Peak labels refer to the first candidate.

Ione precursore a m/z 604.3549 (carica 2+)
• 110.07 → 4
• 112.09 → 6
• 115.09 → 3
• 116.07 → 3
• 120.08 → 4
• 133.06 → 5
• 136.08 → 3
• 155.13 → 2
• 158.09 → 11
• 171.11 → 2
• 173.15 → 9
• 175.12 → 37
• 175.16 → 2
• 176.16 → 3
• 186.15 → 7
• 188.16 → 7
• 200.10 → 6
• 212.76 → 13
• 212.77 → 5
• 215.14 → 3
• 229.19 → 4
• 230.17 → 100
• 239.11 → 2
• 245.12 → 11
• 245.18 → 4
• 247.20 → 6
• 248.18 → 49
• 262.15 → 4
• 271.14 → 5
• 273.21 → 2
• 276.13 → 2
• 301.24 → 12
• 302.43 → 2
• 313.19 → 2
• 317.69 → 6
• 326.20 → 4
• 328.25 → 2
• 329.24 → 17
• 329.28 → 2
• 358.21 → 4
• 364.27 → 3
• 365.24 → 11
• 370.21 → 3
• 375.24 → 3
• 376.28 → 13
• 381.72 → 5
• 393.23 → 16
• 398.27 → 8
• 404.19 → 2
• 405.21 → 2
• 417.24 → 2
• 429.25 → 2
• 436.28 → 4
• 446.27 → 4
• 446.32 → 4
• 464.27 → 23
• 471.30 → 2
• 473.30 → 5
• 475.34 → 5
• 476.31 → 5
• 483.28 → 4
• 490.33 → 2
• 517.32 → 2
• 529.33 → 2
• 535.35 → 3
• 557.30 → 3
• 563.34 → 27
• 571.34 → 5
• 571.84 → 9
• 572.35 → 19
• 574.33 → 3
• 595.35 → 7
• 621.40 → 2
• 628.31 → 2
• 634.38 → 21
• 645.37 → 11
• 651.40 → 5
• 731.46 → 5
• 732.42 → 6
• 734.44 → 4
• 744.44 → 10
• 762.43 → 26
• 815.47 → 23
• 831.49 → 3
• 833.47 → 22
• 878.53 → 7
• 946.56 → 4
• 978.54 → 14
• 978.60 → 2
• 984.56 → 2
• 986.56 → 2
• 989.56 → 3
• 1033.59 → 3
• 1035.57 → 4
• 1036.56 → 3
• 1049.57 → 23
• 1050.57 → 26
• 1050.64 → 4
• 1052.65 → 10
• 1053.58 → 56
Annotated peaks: y1 = 175.12; y2 = 262.15; y3 = 375.24; y4 = 446.27; y5 = 574.33; y6 = 645.37; y7 = 744.44; y8 = 815.47; b1 = 393.23; b2 = 464.27; b3 = 563.34; b4 = 634.38; b5 = 762.43; b6 = 833.47; b7 = 946.56; b8 = 1033.59; y1-17 = 158.09; y2-17 = 245.12; y3-17 = 358.21; y4-17 = 429.25; y5-17 = 557.30; a1 = 365.24; a2 = 436.28; a3 = 535.35; a5 = 734.44; parent-18^2 = 595.35; internal-AQA = 271.14; internal-QAL = 313.19; internal-AVAQ = 370.21; immonium R-17 = 112.09; immonium Y = 136.08; whole tag = 230.17
Top hit: [TMT6plex]-YAVAQALSR
Assignment confidence: 99%
Runners-up: none
Modified residues: a TMT 6/10/11-plex tag on the N-terminus
Chemical formula: C51[13C]4H91N14[15N]O15
Precursor mass error: +2.4 ppm
Explained intensity: 47%
Bonds covered: 8 of 8
Protein's organism: Synechococcus elongatus
Precursor neutral mass: 1206.695 Da
Residues whose order the peaks leave open: none

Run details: The origin of the sample is Synechococcus elongatus PCC 7942 = FACHB-805. Recorded for this sample: strain: PCC 7942; method: TMT labelling, nanoLC-MS/MS Q Exactive HF-X, HCD DDA; mixed conditions: uninduced, 2 h induced, 4 h induced degron system (3 replicates each). The peptides come from proteins digested with trypsin.